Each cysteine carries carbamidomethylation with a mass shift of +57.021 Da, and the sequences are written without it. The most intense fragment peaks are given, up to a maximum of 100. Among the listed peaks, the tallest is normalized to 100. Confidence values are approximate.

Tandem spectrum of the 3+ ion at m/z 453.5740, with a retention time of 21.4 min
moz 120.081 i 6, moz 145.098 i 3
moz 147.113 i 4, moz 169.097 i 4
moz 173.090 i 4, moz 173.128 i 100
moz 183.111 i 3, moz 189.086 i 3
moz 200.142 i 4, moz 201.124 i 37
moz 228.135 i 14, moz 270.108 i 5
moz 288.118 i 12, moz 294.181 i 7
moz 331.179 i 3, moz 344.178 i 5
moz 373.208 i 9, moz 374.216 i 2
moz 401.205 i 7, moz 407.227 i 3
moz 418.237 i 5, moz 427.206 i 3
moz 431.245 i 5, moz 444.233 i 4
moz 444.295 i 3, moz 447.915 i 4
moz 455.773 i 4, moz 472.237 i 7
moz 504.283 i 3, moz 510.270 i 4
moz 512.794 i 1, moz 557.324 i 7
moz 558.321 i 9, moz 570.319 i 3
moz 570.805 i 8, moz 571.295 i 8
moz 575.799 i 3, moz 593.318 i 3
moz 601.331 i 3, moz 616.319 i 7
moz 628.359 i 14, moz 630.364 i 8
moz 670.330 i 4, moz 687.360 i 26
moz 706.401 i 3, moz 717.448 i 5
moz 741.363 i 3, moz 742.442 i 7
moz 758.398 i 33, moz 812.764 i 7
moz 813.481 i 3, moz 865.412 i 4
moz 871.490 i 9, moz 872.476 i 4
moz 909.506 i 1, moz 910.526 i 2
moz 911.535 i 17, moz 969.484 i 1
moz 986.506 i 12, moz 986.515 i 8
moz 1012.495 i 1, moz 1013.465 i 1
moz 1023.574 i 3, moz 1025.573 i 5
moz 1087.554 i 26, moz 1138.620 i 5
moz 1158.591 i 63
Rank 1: SLATDLAAANHFK
How sure: almost certain, 99%
Next best: nothing close
Theoretical neutral mass: 1357.6990 Da
Error: +0.9 ppm
Matched intensity: 65%
Bond coverage: 10 of 12
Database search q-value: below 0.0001
Neutral mass: 1357.700 Da
Marked peaks: 147.11 y1 | 294.18 y2 | 431.25 y3 | 616.32 y5 | 687.36 y6 | 344.18 y6++ | 758.40 y7 | 871.49 y8 | 986.51 y9 | 1087.55 y10 | 1158.59 y11 | 201.12 b2 | 373.21 b4 | 601.33 b6 | 670.33 y6-NH3 | 741.36 y7-NH3 | 969.48 y9-NH3 | 571.30 y11-NH3++ | 183.11 b2-H2O | 173.13 a2 | 270.11 internal-ATD-H2O | 288.12 internal-ATD | 401.21 internal-LATD | 120.08 imm. F

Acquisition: Recorded for this sample: organism: Schwanniomyces etchellsii; strain: CECT 11406; material: yeast cells. Enzymatic digestion was performed using trypsin. Acquired on TripleTOF 6600+.